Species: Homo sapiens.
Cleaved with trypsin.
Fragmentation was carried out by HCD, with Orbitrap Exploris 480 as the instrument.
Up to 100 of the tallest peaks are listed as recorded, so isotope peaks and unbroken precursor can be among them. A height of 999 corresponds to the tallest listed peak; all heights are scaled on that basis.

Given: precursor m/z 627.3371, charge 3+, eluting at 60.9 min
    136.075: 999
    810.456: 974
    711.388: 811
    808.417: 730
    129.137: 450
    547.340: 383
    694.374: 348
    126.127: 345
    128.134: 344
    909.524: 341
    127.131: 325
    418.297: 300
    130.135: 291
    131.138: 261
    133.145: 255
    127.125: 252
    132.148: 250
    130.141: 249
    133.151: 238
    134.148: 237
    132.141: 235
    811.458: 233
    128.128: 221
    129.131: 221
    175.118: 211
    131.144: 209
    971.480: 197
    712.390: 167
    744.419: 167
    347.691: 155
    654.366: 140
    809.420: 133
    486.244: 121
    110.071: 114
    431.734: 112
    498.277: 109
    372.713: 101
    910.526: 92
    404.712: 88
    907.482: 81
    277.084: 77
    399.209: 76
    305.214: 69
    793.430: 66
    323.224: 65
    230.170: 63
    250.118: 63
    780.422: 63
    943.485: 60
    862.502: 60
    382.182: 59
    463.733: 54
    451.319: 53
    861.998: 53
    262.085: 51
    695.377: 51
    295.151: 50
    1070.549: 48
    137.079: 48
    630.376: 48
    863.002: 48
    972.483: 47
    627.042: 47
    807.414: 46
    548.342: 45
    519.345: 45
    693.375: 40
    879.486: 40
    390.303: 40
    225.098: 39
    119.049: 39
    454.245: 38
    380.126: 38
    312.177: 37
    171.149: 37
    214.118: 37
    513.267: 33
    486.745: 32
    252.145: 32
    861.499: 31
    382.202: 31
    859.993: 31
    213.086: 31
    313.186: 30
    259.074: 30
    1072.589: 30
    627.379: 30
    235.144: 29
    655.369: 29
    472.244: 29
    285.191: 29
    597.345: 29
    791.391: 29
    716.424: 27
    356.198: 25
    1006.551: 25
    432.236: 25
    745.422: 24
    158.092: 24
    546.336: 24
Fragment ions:
175.118,y1+ +R
312.177,y2+ +H
399.209,y3+ +S
498.277,y4+ +V
597.345,y5+ +V
654.366,y6+ +G
711.388,y7+ +G
356.198,y7++
810.456,y8+ +V
909.524,y9+ +V
1072.589,y10+ +Y
418.297,b1+ +[TMTpro]-L
547.340,b2+ +E
694.374,b3+ +M[Oxidation]
808.417,b4+ +N
971.480,b5+ +Y
1070.549,b6+ +V
158.092,y1-NH3+
295.151,y2-NH3+
382.182,y3-NH3+
693.375,y7-H2O+
793.430,y8-NH3+
630.376,b3-CH4SO+
744.419,b4-CH4SO+
791.391,b4-NH3+
907.482,b5-CH4SO+
1006.551,b6-CH4SO+
390.303,a1+
519.345,a2+
780.422,a4+
943.485,a5+
214.118,internal VGG
225.098,internal SH
259.074,internal EM[Oxidation]-H2O
262.085,internal M[Oxidation]N
277.084,internal EM[Oxidation]
313.186,internal VVGG
110.071,immonium H
136.075,immonium Y
305.214,cleaved tag
126.127,tag reporter
127.125,tag reporter
127.131,tag reporter
128.128,tag reporter
128.134,tag reporter
129.131,tag reporter
129.137,tag reporter
130.135,tag reporter
130.141,tag reporter
131.138,tag reporter
131.144,tag reporter
132.141,tag reporter
132.148,tag reporter
133.145,tag reporter
133.151,tag reporter
134.148,tag reporter
137.079,immonium Y isotope
548.342,b2+ isotope
655.369,y6+ isotope
695.377,b3+ isotope
712.390,y7+ isotope
745.422,b4-CH4SO+ isotope
809.420,b4+ isotope
811.458,y8+ isotope
910.526,y9+ isotope
972.483,b5+ isotope
Putative IDs:
1. [TMTpro]-LEM[Oxidation]NYVVGGVVSHR, probability 0.99
Modifications: a TMTpro tag on the N-terminus and oxidation on M3
Formula: C76[13C]7H135N21[15N]2O24S
Calculated mass: 1878.9947 Da
Mass error: -2.8 ppm
Share of listed intensity explained: 88%
Cleavages seen: 13 of 13
Protein match: Fibulin-1 (FBLN1, P23142)
Protein positions: 676-689
Protein's organism: Homo sapiens
Measured neutral mass: 1878.989 Da